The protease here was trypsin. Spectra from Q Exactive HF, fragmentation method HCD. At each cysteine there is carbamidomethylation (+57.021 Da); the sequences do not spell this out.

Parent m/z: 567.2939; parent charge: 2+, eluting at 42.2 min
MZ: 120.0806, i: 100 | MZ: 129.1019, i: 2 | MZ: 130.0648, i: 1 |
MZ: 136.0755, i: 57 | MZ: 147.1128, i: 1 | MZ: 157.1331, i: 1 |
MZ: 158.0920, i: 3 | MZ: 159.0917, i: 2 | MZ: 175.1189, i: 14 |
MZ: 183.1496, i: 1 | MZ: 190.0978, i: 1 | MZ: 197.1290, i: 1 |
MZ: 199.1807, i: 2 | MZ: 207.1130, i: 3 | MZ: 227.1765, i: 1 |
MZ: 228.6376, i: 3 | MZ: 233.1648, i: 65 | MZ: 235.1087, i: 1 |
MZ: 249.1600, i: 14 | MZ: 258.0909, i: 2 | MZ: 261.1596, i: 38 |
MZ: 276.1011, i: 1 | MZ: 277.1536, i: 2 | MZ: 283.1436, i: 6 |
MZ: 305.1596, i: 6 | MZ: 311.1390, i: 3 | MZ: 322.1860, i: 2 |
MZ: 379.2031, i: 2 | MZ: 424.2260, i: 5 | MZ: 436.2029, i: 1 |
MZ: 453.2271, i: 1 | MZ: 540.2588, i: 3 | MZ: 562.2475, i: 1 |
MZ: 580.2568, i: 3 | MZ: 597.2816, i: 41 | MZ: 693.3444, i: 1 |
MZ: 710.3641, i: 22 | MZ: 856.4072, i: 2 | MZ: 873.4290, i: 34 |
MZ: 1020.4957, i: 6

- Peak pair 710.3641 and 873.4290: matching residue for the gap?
  It works out to 163.0649, which fits tyrosine (Y) (residue mass 163.0633).

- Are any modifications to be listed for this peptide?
  No.

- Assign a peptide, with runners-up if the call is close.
  LFYIGSMFR - 0.99

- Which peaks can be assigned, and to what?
  175.1189 = y(1); 322.1860 = y(2); 453.2271 = y(3); 540.2588 = y(4); 597.2816 = y(5); 710.3641 = y(6); 873.4290 = y(7); 1020.4957 = y(8); 261.1596 = b(2); 424.2260 = b(3); 158.0920 = y(1)-NH3; 305.1596 = y(2)-NH3; 436.2029 = y(3)-NH3; 580.2568 = y(5)-NH3; 693.3444 = y(6)-NH3; 856.4072 = y(7)-NH3; 233.1648 = a(2); 249.1600 = YI-CO internal; 258.0909 = GSM-H2O internal; 276.1011 = GSM internal; 277.1536 = YI internal; 283.1436 = FY-CO internal; 311.1390 = FY internal; 120.0806 = F immonium; 136.0755 = Y immonium

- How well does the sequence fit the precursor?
  The theoretical m/z is 567.2942, which gives an error of -0.6 ppm.

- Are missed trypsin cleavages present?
  Missed cleavages: none.

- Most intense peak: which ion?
  m/z 120.0806 is labelled F immonium, which refers to the immonium ion of phenylalanine.

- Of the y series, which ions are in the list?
  y1, y2, y3, y4, y5, y6, y7 and y8.